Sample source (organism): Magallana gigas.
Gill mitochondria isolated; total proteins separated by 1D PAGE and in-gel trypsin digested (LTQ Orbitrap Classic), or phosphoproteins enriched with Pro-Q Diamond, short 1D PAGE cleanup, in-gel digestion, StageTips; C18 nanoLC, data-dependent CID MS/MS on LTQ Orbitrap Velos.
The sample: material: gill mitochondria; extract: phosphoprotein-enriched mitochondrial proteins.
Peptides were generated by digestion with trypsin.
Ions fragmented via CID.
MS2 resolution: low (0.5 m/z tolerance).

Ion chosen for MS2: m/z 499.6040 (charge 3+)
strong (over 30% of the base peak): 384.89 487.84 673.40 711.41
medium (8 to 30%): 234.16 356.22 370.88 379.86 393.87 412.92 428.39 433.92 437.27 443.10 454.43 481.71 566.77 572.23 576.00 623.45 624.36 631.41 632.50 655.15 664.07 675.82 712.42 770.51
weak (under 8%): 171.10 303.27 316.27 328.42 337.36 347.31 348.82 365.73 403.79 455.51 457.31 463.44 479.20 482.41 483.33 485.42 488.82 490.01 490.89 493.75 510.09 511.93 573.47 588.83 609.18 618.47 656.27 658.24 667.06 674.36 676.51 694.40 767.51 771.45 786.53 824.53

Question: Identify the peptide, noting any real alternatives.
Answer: KGSALDTLSNYLSK 99%

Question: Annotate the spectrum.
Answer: 234.16 y2 +SK, 347.31 y3 +L, 624.36 y5 +NY, 711.41 y6 +S, 356.22 y6++, 824.53 y7 +L, 412.92 y7++, 463.44 y8++ +T, 457.31 b5, 572.23 b6 +D, 673.40 b7 +T, 337.36 b7++, 786.53 b8 +L, 393.87 b8++, 437.27 b9++ +S, 576.00 b11++ +NY, 632.50 b12++ +L, 694.40 y6-NH3, 454.43 y8-H2O++, 384.89 b8-H2O++, 428.39 b9-H2O++, 566.77 b11-H2O++, 623.45 b12-H2O++, 675.82 b13++ or y13-H2O++, 674.36 b7 isotope, 712.42 y6 isotope

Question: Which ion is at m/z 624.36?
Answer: m/z 624.36 represents y5, namely the last 5 residues (NYLSK), charge 1+.

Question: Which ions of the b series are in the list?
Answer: b5, b6, b7, b8, b9, b11 and b12.